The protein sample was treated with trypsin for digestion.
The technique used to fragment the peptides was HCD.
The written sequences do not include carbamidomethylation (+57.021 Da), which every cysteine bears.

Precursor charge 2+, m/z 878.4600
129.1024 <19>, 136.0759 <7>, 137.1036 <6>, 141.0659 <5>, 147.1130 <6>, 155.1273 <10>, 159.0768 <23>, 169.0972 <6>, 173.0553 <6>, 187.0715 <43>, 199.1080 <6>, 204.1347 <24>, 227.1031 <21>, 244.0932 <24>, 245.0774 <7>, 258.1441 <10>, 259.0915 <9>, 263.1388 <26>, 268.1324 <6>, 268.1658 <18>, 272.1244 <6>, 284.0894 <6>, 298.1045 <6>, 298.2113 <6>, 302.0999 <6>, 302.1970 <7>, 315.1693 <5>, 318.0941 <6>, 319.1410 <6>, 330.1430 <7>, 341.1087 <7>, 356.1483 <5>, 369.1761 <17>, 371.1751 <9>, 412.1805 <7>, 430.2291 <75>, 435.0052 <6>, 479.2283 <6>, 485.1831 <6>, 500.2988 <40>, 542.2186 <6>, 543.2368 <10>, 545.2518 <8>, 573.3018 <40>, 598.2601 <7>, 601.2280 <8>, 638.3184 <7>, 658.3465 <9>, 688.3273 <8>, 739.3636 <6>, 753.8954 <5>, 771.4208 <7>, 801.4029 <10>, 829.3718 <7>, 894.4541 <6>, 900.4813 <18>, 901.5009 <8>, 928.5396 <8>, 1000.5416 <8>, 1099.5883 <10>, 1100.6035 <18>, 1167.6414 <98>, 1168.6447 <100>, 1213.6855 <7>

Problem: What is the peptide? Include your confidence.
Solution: DAGEGLLTVQ(+0.98)ILDPEGK 98%

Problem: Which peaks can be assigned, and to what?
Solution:
147.1130: y1
204.1347: y2
430.2291: y4
545.2518: y5
658.3465: y6
771.4208: y7
900.4813: y8
1100.6035: y10
1213.6855: y11
187.0715: b2
244.0932: b3
543.2368: b6
129.1024: y1-H2O
315.1693: y3-H2O
638.3184: b7-H2O
739.3636: b8-H2O
159.0768: a2

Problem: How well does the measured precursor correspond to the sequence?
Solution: Computed m/z 878.4542, giving +6.6 ppm error.